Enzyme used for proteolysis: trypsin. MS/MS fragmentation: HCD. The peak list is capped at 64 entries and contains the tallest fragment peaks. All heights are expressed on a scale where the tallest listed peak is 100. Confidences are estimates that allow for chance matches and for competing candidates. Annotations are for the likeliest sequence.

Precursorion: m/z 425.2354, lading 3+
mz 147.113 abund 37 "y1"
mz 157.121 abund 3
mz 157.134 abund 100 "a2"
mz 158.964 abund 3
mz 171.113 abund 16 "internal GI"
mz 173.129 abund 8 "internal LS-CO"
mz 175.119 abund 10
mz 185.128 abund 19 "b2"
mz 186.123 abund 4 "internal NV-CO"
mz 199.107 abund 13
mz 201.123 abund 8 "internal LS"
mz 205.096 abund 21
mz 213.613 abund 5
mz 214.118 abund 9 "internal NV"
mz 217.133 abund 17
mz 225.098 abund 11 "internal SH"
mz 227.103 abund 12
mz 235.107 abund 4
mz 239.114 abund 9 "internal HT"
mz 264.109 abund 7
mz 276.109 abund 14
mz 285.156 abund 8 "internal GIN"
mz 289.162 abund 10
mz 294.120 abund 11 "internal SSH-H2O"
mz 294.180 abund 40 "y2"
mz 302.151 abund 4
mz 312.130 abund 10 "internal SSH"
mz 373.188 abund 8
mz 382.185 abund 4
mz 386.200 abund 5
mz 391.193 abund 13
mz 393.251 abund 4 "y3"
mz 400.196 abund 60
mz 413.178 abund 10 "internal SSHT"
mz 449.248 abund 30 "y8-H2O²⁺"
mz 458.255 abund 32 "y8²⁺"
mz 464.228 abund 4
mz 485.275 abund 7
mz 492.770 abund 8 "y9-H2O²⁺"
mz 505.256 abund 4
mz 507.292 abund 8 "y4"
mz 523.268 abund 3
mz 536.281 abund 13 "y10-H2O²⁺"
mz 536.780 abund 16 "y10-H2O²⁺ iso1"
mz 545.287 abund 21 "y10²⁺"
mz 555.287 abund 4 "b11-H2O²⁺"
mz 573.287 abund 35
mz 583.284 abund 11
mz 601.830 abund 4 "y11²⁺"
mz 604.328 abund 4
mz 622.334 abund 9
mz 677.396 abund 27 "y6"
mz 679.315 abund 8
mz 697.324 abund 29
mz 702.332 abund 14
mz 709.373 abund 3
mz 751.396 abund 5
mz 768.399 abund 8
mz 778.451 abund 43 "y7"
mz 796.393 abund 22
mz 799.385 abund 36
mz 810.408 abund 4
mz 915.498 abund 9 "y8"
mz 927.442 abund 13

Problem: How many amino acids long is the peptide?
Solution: A total of 12 residues.

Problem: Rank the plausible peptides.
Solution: ALSSHTGINVFK, probability 99%
Probable second peptide in the scan: TPFGAPEFHNR [z=3] - y1 175.119, b2 199.107, y2 289.162, y4 573.287, y5 702.332, y6 799.385, y8 927.442